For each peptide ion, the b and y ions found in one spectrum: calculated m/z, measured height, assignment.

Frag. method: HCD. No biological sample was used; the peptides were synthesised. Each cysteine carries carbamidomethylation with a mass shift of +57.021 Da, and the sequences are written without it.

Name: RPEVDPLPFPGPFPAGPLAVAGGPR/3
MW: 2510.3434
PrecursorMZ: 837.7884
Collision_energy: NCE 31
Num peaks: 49
175.12 2 y1
254.16 5 b2
272.17 2 y2
329.19 2 y3
347.68 4 b6^2
383.20 1 b3
386.21 7 y4
404.22 1 b7^2
419.25 4 y9^2
447.76 2 y10^2
452.75 6 b8^2
457.25 10 y5
482.27 3 b4
483.28 1 y11^2
526.28 2 b9^2
531.81 43 y12^2
556.32 11 y6
574.81 1 b10^2
597.30 61 b5
603.32 1 b11^2
605.34 4 y13^2
627.36 13 y7
653.87 6 y14^2
682.38 3 y15^2
694.35 8 b6
725.38 1 b13^2
730.90 54 y16^2
740.44 4 y8
804.44 2 y17^2
807.44 59 b7
809.42 9 b15^2
837.49 29 y9
837.94 3 b16^2
852.96 2 y18^2
894.52 37 y10
904.49 2 b8
965.55 18 y11
1051.56 72 b9
1062.61 100 y12
1148.61 1 b10
1205.63 17 b11
1209.67 7 y13
1302.68 1 b12
1306.73 9 y14
1363.75 8 y15
1449.75 9 b13
1460.80 9 y16
1607.87 1 y17
1674.86 1 b16

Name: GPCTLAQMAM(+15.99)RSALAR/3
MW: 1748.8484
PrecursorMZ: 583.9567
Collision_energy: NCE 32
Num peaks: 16
155.08 44 b2
175.12 35 y1
246.16 3 y2
315.11 41 b3
410.73 4 y7^2
416.16 6 b4
430.28 3 y4
446.25 7 y8^2
511.77 8 y9^2
517.31 3 y5
529.24 4 b5
575.79 35 y10^2
611.31 100 y11^2
667.86 72 y12^2
718.38 99 y13^2
798.39 75 y14^2

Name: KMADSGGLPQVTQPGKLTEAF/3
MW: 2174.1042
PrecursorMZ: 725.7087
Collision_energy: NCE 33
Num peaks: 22
166.09 43 y1
237.12 13 y2
331.18 2 b3
380.69 3 b8^2
429.21 7 b9^2
431.74 7 y8^2
446.21 5 b4
493.24 5 b10^2
533.24 2 b5
542.78 3 b11^2
593.30 7 b12^2
647.28 11 b7
708.38 7 y13^2
708.39 7 y6
760.37 100 b8
765.41 4 y7
862.47 71 y8
905.48 3 b18^2
985.48 33 b10
1084.55 10 b11
1091.57 5 y10
1313.65 4 b13

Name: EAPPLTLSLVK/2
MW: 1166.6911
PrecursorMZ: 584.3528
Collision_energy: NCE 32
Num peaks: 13
147.11 7 y1
201.09 3 b2
246.18 3 y2
298.14 1 b3
359.27 1 y3
435.79 17 y8^2
446.30 3 y4
484.31 100 y9^2
559.38 3 y5
660.43 9 y6
773.51 5 y7
870.57 27 y8
967.62 9 y9

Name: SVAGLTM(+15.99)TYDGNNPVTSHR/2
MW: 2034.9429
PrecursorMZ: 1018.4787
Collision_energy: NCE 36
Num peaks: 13
175.12 42 y1
187.11 17 b2
312.18 10 y2
315.17 25 b4
399.21 27 y3
428.25 8 b5
500.26 47 y4
696.38 66 y6
810.42 15 y7
981.49 100 y9
1096.51 49 y10
1259.58 42 y11
1360.62 27 y12

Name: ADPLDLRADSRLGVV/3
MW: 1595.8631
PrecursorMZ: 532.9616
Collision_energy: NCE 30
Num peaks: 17
118.09 3 y1
187.07 14 b2
217.15 1 y2
284.12 1 b3
391.21 1 b7^2
486.78 1 y9^2
543.32 34 y10^2
600.84 38 y11^2
630.39 6 y6
657.38 35 y12^2
690.87 1 b13^2
705.91 100 y13^2
740.40 1 b14^2
745.42 1 y7
763.42 4 y14^2
781.42 3 b7
816.46 1 y8

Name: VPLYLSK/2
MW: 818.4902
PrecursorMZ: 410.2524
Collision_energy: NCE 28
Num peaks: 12
147.11 2 y1
197.13 4 b2
234.14 5 y2
310.21 1 b3
312.19 1 y5^2
347.23 5 y3
360.72 100 y6^2
473.28 1 b4
510.29 15 y4
586.36 1 b5
623.38 19 y5
720.43 31 y6

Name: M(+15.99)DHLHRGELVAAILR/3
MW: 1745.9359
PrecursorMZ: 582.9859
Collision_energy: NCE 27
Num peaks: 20
175.12 33 y1
400.13 13 b3
401.29 10 y3
403.69 12 b6^2
472.32 34 y4
496.72 44 b8^2
513.21 14 b4
543.36 75 y5
549.34 41 y10^2
553.26 61 b9^2
602.80 42 b10^2
617.87 100 y11^2
638.32 19 b11^2
642.43 31 y6
673.84 31 b12^2
674.41 50 y12^2
730.38 10 b13^2
742.94 36 y13^2
755.51 23 y7
800.46 13 y14^2

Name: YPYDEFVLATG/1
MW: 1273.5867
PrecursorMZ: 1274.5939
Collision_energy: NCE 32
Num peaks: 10
177.09 6 y2
261.12 88 b2
361.21 2 y4
424.19 29 b3
539.21 93 b4
668.26 94 b5
815.32 100 b6
914.39 59 b7
1027.48 12 b8
1098.51 4 b9

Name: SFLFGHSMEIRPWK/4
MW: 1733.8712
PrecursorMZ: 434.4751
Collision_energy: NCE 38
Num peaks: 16
147.11 42 y1
235.11 25 b2
333.19 12 y2
350.22 26 y5^2
395.21 9 y9^3
414.21 6 y10^3
430.24 28 y3
523.78 10 y8^2
586.35 13 y4
592.31 14 y9^2
620.82 10 y10^2
694.35 7 y11^2
699.43 36 y5
828.47 43 y6
959.51 52 y7
1046.55 100 y8

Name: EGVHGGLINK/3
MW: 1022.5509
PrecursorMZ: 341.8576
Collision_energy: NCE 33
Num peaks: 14
147.11 49 y1
187.62 4 y3^2
244.17 3 y4^2
261.16 100 y2
369.72 16 y7^2
374.24 34 y3
419.25 2 y8^2
447.76 2 y9^2
487.32 2 y4
537.24 3 b6
544.35 1 y5
601.37 9 y6
650.33 2 b7
738.43 2 y7

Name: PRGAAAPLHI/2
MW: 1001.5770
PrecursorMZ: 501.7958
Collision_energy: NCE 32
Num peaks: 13
132.10 4 y1
254.16 3 b2
262.65 1 b6^2
269.16 42 y2
311.18 12 b7^2
436.25 19 b9^2
453.26 2 b5
479.30 4 y4
524.29 23 b6
621.35 3 b7
734.43 100 b8
749.43 2 y8
871.49 1 b9

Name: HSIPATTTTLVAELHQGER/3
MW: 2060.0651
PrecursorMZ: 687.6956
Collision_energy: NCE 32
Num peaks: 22
175.12 17 y1
225.10 57 b2
313.65 13 y5^2
338.18 28 b3
361.18 15 y3
489.24 17 y4
519.77 10 y9^2
561.81 9 b11^2
607.32 9 b6
626.30 40 y5
739.38 21 y6
862.45 58 y16^2
868.43 38 y7
910.46 19 b9
918.99 10 y17^2
939.46 100 y8
1023.55 17 b10
1038.53 61 y9
1151.62 18 y10
1252.66 19 y11
1353.71 11 y12
1454.76 14 y13